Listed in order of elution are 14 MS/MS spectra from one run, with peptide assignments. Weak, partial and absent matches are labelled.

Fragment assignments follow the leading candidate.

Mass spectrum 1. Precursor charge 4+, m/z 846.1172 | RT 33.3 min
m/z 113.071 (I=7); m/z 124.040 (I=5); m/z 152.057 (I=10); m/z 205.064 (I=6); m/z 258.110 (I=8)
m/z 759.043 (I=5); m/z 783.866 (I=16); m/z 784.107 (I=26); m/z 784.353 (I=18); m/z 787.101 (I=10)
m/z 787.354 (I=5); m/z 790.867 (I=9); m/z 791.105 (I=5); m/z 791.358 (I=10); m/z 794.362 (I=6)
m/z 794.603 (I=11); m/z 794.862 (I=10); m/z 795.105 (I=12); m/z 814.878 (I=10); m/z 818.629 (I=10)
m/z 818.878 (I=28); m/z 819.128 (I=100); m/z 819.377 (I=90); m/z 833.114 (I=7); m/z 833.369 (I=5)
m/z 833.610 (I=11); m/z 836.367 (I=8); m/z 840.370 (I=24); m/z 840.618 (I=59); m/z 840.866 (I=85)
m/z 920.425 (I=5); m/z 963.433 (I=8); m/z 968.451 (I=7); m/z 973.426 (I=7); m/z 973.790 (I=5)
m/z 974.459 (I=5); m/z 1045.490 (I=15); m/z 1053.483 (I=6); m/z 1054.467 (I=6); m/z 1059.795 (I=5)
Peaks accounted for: -
Leading candidate: unidentified

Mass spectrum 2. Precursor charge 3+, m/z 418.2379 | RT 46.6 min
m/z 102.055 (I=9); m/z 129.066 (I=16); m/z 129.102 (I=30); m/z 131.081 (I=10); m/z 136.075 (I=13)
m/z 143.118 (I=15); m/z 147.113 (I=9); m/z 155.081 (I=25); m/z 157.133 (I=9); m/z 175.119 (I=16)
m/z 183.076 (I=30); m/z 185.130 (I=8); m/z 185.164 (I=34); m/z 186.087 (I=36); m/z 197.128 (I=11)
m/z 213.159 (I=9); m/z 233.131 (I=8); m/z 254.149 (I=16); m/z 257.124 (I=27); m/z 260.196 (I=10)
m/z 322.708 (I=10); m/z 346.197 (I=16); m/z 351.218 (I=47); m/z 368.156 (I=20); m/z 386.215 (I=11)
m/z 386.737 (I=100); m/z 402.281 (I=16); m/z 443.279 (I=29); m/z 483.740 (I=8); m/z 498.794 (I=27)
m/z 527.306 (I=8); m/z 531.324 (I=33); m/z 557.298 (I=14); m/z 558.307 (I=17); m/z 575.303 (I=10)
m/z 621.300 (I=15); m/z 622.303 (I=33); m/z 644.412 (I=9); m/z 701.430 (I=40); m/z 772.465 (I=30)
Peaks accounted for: 175.119 [y1]; 402.281 [y3]; 644.412 [y5]; 322.708 [y5++]; 772.465 [y6]; 386.737 [y6++]; 102.055 [imm(E)]; 136.075 [imm(Y)]
Leading candidate: AFVYQELVKR [weak, 40%]

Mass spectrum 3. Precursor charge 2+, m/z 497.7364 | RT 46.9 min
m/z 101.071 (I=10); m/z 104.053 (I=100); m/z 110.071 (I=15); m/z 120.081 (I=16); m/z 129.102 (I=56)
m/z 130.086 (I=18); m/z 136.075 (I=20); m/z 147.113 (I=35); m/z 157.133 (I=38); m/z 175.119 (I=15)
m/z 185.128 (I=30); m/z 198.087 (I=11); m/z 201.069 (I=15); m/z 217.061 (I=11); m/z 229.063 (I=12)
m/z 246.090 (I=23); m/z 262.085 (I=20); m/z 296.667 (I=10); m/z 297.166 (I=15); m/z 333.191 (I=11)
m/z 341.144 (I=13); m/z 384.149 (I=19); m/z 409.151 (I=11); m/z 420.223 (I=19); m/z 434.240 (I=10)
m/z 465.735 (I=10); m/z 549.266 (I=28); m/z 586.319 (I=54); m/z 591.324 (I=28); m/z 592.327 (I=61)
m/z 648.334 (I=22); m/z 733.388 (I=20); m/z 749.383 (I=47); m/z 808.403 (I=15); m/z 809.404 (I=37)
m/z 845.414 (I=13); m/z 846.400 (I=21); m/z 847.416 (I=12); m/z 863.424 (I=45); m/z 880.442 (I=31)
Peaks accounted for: 147.113 [y1]; 333.191 [y2]; 420.223 [y3]; 549.266 [y4]; 648.334 [y5]; 749.383 [y6]; 863.424 [y7]; 246.090 [b2]; 129.102 [y1-H2O]; 130.086 [y1-NH3]; 845.414 [y7-H2O]; 846.400 [y7-NH3]; 229.063 [b2-NH3]; 104.053 [imm(M)]
Leading candidate: MNTVESWK [very strong, 99%]
Theoretical neutral mass: 993.4590 Da
Order taken from the database: none

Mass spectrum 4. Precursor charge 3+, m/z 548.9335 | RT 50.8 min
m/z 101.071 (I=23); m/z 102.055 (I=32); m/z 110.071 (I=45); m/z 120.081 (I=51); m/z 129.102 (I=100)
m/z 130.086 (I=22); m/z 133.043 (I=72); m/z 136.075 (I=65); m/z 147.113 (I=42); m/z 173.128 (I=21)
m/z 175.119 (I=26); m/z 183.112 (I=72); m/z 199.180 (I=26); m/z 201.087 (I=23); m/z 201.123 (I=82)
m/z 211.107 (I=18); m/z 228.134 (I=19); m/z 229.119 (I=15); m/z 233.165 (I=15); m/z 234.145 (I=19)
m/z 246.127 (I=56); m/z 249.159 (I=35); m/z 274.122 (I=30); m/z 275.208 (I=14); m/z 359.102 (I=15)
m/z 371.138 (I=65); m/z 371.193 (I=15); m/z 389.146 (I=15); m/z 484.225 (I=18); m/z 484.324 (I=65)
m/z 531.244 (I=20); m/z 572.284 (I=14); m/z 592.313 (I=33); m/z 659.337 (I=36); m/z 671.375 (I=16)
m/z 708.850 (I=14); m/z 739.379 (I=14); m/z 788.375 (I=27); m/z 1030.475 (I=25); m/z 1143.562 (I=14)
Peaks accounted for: 147.113 [y1]; 234.145 [y2]; 708.850 [y11++]; 229.119 [b2]; 129.102 [y1-H2O]; 130.086 [y1-NH3]; 211.107 [b2-H2O]; 201.123 [a2]; 101.071 [imm(Q)]; 120.081 [imm(F)]; 136.075 [imm(Y)]
Leading candidate: IDGMFWRDVYQSK [very weak, 25%] / DALTTYAYNRETAR [very weak, 15%]

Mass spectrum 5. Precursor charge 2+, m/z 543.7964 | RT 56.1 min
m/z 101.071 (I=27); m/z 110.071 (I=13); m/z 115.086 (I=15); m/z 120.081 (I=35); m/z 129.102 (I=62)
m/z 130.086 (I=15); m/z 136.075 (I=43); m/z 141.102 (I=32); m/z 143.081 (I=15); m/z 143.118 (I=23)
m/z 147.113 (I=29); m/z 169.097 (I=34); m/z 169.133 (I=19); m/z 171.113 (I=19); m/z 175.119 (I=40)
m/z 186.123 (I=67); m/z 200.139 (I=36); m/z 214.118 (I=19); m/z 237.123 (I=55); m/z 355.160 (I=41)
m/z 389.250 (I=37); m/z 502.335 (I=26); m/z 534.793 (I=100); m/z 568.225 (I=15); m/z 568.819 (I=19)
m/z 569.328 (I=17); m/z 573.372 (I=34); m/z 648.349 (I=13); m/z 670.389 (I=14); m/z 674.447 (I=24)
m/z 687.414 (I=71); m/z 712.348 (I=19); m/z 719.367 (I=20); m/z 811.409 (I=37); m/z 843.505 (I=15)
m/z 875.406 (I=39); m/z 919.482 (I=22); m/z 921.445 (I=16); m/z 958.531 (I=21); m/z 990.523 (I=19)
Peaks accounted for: 147.113 [y1]; 389.250 [y3]; 573.372 [y5]; 958.531 [y8]; 129.102 [y1-H2O]; 130.086 [y1-NH3]; 101.071 [a1]; 534.793 [precursor-H2O++]
Leading candidate: QQEQLAKNK [weak, 55%]

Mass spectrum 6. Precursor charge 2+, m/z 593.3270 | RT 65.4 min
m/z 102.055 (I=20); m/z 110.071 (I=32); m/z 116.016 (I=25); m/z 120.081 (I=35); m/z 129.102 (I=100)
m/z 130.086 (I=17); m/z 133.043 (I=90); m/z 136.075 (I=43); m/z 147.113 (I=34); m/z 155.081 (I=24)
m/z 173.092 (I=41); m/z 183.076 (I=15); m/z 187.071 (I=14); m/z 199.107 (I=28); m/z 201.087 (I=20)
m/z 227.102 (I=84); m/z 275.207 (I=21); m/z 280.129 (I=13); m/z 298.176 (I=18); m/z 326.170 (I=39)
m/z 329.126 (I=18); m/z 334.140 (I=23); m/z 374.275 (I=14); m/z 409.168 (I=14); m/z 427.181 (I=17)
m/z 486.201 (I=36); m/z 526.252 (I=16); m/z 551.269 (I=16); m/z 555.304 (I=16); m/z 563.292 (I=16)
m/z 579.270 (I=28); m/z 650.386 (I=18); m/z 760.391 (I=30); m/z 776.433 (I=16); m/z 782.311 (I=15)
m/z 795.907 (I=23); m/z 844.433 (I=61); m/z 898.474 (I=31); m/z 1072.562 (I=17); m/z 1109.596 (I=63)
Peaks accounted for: 147.113 [y1]; 1072.562 [y10]; 129.102 [y1-H2O]; 130.086 [y1-NH3]; 102.055 [imm(E)]
Leading candidate: IGLDNVNAELK [weak, 60%]
Probable co-eluting peptide: EAPEVC[Carbamidomethyl]PAC[Carbamidomethyl]LHPQAYFEVKK, charge 4, m/z 594.04; its peaks: 201.087 [b2]; 275.207 [y2]; 374.275 [y3]; 427.181 [b4]; 526.252 [b5]; 650.386 [y5]; 1109.596 [y9]

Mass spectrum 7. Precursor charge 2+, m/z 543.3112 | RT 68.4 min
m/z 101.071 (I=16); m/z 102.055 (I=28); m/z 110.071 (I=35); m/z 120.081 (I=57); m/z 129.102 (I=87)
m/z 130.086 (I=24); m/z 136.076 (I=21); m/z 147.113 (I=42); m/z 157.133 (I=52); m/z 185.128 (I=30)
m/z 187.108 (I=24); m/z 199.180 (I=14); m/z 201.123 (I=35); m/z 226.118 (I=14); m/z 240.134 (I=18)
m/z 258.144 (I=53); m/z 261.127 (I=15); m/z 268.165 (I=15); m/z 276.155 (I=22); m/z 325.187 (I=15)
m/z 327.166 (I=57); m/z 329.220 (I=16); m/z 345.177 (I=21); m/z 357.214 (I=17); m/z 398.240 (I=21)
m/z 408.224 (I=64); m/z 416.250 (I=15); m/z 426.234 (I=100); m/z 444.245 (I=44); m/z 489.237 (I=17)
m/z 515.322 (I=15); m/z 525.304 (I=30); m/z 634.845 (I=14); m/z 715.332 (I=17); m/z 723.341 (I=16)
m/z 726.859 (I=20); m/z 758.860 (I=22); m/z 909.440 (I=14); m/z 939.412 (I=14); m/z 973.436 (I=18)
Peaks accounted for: 147.113 [y1]; 525.304 [b5]; 129.102 [y1-H2O]; 130.086 [y1-NH3]
Leading candidate: TLPGRPM[Oxidation]AVK [weak, 45%]

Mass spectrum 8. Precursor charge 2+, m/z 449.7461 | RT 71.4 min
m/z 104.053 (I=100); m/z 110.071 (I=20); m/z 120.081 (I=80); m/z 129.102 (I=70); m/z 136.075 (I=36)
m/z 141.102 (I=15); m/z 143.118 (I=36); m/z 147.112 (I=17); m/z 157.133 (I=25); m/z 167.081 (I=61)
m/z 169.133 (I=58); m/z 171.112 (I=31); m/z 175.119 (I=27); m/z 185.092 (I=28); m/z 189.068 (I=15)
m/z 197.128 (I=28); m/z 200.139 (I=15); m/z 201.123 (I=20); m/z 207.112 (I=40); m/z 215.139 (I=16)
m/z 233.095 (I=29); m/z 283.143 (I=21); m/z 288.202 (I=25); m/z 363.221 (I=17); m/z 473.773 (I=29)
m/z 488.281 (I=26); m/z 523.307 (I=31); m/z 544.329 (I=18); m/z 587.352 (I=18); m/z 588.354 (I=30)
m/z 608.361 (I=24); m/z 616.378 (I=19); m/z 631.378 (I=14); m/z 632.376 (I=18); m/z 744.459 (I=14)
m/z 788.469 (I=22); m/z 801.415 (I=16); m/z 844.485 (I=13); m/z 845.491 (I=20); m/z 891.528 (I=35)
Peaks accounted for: -
Leading candidate: no confident match

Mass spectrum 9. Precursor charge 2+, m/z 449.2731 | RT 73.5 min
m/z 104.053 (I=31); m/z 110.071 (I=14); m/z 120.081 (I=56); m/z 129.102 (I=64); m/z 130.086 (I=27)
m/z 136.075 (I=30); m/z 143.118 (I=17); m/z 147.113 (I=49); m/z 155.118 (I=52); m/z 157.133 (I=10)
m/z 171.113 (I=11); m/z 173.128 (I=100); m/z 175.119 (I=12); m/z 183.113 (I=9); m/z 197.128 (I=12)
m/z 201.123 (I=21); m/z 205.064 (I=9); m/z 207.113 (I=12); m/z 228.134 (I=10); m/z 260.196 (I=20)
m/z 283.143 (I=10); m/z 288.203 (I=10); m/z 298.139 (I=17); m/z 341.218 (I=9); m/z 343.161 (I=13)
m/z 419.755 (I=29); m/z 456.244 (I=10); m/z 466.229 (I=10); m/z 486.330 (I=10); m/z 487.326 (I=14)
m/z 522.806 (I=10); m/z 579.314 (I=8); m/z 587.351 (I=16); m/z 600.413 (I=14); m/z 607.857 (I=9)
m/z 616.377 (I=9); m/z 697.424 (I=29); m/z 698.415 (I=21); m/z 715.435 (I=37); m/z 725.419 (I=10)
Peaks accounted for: 147.113 [y1]; 260.196 [y2]; 228.134 [b2]; 129.102 [y1-H2O]; 130.086 [y1-NH3]
Leading candidate: INPAEIIK [weak, 40%] / PAEQIVLK [very weak, 5%]

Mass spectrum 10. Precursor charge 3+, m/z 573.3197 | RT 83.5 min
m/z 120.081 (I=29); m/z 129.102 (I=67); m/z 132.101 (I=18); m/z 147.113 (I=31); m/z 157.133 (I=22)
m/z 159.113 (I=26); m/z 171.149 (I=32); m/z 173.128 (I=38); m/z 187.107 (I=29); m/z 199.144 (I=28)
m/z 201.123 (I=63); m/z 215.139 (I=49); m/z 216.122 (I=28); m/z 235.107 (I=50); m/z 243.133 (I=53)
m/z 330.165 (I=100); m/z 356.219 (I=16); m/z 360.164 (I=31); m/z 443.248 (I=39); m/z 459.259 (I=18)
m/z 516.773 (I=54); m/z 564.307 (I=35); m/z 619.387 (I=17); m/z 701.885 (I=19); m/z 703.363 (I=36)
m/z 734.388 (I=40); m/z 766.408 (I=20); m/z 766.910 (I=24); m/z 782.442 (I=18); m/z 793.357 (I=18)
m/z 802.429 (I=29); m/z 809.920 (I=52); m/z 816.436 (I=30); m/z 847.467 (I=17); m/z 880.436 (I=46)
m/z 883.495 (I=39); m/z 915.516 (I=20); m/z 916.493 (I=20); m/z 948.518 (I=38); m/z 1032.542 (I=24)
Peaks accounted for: -
Leading candidate: not identified

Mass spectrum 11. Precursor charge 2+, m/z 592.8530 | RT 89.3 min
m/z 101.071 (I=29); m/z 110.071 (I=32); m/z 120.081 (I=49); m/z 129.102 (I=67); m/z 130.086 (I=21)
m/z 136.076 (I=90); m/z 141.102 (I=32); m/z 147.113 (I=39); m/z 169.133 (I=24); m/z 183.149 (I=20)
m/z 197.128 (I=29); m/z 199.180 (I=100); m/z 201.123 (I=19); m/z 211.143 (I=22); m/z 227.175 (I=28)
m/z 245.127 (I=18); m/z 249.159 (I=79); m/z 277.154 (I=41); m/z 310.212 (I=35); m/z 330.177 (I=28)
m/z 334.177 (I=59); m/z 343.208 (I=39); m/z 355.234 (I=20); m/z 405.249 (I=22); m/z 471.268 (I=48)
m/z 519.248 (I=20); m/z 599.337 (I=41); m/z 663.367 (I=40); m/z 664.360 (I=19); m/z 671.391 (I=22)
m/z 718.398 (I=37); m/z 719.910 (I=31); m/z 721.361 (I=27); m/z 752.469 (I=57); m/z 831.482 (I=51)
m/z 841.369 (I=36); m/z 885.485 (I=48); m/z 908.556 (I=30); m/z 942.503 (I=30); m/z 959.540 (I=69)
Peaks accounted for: -
Leading candidate: none found

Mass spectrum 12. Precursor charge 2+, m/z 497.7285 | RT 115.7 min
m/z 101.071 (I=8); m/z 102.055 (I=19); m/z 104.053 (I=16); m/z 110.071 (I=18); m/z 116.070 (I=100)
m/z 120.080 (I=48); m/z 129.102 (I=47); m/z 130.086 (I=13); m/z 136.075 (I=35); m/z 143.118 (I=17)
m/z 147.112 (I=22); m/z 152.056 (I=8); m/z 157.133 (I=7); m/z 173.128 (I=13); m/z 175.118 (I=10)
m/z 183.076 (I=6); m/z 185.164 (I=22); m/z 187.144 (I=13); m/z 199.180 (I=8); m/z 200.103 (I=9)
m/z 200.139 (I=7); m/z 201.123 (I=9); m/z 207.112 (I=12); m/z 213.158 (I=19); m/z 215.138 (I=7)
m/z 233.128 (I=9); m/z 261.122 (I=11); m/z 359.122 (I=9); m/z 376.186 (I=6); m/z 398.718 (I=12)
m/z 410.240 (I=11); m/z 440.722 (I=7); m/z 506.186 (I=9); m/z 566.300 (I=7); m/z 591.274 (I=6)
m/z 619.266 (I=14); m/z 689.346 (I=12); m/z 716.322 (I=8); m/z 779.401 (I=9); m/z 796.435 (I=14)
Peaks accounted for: -
Leading candidate: unknown

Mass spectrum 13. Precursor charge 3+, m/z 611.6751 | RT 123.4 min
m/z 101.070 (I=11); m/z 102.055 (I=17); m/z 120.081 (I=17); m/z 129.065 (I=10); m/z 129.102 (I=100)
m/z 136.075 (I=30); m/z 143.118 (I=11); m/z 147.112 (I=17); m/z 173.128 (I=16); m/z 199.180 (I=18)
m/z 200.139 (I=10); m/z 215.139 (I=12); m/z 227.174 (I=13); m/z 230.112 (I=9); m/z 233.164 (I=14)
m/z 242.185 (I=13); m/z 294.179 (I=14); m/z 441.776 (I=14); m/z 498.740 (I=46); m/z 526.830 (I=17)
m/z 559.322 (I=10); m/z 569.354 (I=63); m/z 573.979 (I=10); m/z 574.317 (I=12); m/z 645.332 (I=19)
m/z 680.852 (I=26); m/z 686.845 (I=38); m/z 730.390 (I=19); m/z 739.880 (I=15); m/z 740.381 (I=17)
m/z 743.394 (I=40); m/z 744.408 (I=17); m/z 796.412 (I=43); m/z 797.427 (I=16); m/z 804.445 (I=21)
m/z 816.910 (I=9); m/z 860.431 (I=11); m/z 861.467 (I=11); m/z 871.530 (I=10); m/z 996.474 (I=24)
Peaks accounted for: 559.322 [y5]; 871.530 [y8]; 574.317 [y10++]; 739.880 [y13++]; 796.412 [y14++]; 573.979 [y15+++]; 242.185 [b2]; 102.055 [imm(E)]; 120.081 [imm(F)]; 740.381 [y13++ isotope]
Leading candidate: LKLSDEEFKAIAEAIR [moderate, 75%]

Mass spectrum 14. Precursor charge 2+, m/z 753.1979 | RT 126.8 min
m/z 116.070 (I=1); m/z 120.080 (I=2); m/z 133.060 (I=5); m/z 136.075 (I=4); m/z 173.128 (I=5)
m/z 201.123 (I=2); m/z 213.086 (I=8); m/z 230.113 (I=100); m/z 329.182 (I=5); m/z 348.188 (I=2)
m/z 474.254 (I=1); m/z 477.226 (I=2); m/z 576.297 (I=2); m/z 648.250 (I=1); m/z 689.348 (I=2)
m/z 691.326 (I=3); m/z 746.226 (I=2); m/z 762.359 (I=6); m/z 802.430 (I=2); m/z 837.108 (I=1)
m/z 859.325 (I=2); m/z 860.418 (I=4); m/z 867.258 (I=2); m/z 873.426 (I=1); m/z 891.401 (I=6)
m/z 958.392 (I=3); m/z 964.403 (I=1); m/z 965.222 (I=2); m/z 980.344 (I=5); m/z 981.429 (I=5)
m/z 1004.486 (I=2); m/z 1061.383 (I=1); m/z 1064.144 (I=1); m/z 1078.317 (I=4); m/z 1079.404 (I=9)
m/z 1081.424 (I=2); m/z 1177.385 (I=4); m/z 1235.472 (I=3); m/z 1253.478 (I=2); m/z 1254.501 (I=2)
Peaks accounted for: -
Leading candidate: not identified
Some peaks fit a peptide that may have been co-isolated: YDTMHGQFDGTIEADVENSK, charge 3, m/z 753.00; its peaks: 348.188 [y3]; 576.297 [y5]; 691.326 [y6]; 762.359 [y7]; 891.401 [y8]; 1004.486 [y9]

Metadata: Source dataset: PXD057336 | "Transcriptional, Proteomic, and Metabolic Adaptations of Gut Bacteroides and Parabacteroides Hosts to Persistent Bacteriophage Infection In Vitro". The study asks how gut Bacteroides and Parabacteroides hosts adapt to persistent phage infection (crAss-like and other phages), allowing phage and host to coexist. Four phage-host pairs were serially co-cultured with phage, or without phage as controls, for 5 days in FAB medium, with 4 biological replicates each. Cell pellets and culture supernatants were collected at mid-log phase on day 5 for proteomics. Protease: trypsin. The peptide ions were fragmented by HCD; the mass spectrometer was Orbitrap Exploris 480.